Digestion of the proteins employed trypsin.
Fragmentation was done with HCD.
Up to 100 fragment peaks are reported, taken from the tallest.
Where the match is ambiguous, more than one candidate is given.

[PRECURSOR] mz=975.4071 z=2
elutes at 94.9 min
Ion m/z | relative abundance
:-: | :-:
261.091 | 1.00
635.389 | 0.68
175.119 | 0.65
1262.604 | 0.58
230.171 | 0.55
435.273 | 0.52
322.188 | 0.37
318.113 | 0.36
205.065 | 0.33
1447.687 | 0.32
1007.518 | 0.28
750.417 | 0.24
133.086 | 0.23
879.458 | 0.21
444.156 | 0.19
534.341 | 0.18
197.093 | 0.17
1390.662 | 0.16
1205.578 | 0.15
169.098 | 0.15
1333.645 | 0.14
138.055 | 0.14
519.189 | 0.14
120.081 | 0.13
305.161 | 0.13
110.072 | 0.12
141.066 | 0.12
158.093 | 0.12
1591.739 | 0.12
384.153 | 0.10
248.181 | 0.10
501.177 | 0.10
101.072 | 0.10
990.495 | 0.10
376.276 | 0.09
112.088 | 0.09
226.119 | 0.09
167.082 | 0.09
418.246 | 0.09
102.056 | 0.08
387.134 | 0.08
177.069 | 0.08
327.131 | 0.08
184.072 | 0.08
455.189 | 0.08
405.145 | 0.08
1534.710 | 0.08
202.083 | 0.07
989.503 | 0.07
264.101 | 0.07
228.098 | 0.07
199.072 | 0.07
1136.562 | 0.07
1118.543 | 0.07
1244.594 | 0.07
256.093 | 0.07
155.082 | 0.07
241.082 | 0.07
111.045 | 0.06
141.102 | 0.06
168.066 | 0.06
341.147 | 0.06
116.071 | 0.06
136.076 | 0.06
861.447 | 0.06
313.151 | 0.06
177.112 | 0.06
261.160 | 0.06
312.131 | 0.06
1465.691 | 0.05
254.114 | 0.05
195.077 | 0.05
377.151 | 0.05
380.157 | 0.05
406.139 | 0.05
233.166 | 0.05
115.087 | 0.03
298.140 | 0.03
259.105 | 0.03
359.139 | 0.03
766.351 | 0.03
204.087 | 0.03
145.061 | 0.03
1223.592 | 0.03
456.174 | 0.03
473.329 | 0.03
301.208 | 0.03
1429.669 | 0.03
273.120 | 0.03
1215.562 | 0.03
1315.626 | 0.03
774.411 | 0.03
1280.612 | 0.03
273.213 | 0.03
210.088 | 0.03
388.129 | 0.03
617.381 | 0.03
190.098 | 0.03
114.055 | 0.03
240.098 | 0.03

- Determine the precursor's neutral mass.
  1948.800 Da, i.e. (m/z − 1.00728) × 2.

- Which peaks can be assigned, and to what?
  175.119: y1; 322.188: y2; 435.273: y3; 534.341: y4; 635.389: y5; 750.417: y6; 879.458: y7; 1007.518: y8; 1136.562: y9; 114.055: b1; 261.091: b2; 318.113: b3; 405.145: b4; 519.189: b6; 158.093: y1-NH3; 305.161: y2-NH3; 418.246: y3-NH3; 617.381: y5-H2O; 861.447: y7-H2O; 989.503: y8-H2O; 990.495: y8-NH3; 1118.543: y9-H2O; 1205.578: y10-H3PO4; 1262.604: y11-H3PO4; 1333.645: y12-H3PO4; 1390.662: y13-H3PO4; 1447.687: y14-H3PO4; 1534.710: y15-H3PO4; 1591.739: y16-H3PO4; 197.093: b2-CH4SO; 254.114: b3-CH4SO; 341.147: b4-CH4SO; 387.134: b4-H2O; 444.156: b5-H2O; 455.189: b6-CH4SO; 501.177: b6-H2O; 377.151: a4; 145.061: int(GS); 177.069: int(M[Oxidation]G-CO); 184.072: int(GSG-H2O); 202.083: int(GSG); 205.065: int(M[Oxidation]G); 233.166: int(LF-CO); 259.105: int(GSGG); 261.160: int(LF); 273.120: int(SGGA); 101.072: imm(Q); 102.056: imm(E); 112.088: imm(R-NH3); 120.081: imm(F)

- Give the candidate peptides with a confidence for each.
  1. [Acetyl]-AM[Oxidation]GSGGAGS[Phospho]EQEDTVLFR, very strong, 99%

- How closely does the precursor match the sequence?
  The error is +6.3 ppm relative to the theoretical m/z of 975.4010.